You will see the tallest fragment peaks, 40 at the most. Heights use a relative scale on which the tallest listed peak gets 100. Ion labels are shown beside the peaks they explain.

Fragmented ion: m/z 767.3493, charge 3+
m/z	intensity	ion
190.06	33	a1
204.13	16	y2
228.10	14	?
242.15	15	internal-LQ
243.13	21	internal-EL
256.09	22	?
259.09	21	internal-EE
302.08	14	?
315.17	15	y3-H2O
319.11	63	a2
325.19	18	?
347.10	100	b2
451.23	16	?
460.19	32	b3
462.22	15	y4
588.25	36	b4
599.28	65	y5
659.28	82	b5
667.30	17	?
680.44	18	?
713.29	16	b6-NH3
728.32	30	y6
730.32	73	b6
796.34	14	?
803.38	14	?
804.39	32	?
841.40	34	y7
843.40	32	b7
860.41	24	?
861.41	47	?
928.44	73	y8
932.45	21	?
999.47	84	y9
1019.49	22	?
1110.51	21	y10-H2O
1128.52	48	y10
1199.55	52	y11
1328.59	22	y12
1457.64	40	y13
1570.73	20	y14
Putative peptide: (cam)-C(cam)ELQAALEEAEASLEHEEGK - 0.35 / (cam)-C(cam)EIQAALEEAEASLEHEEGK - 0.35

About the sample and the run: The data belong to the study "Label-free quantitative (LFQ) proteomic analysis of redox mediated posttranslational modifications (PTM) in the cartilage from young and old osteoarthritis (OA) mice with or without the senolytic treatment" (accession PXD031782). organism=Mus musculus. Sample details: strain: C57BL/6; material: knee joint cartilage; health: osteoarthritis (anterior cruciate ligament transection). The sample was digested using trypsin. Mass spectrometer used: Q Exactive HF.